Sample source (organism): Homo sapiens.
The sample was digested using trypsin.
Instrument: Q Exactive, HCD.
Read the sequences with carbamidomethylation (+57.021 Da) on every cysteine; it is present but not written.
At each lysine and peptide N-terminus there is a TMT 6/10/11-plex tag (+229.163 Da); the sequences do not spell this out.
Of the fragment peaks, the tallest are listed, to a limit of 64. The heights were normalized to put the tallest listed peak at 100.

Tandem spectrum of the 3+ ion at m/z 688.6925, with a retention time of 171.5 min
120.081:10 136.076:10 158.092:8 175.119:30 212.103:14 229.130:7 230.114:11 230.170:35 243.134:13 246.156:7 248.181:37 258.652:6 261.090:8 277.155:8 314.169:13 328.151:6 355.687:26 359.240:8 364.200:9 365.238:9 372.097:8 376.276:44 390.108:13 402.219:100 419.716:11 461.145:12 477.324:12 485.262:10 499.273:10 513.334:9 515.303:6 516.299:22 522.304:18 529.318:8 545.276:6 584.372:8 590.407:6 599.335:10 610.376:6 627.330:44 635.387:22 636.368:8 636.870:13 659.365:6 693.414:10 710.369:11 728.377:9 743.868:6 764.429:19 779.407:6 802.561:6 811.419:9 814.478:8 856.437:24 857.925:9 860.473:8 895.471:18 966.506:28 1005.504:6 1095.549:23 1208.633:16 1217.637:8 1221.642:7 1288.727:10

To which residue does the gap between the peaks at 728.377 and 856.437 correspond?
gap=128.060; residue=glutamine (Q); residue mass=128.059

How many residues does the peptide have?
Peptide length = 16 residues.

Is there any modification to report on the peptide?
Nope.

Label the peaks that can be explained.
y1 (175.119); y2 (246.156); y3 (359.240); y4 (522.304); y5 (635.387); y6 (764.429); y7 (895.471); y8 (966.506); y9 (1095.549); y10 (1208.633); b2 (402.219); b3 (499.273); b4 (627.330); b5 (728.377); b6 (856.437); y1-17 (158.092); y2-17 (229.130); b5-18 (710.369); a4 (599.335); internal QT-18 (212.103); internal QT (230.114); internal LE (243.134); internal ME (261.090); internal LY (277.155); internal LEA (314.169); imm. Y (136.076); cleaved tag (230.170)

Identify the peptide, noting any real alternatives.
GDPQTQLEAMELYLAR
Match confidence: confident

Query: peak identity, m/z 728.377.
m/z: 728.377 | Ion: b5 | Description: the first 5 residues (GDPQT), charge 1+

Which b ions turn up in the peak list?
b2, b3, b4, b5 and b6.

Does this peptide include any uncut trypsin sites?
Zero missed sites.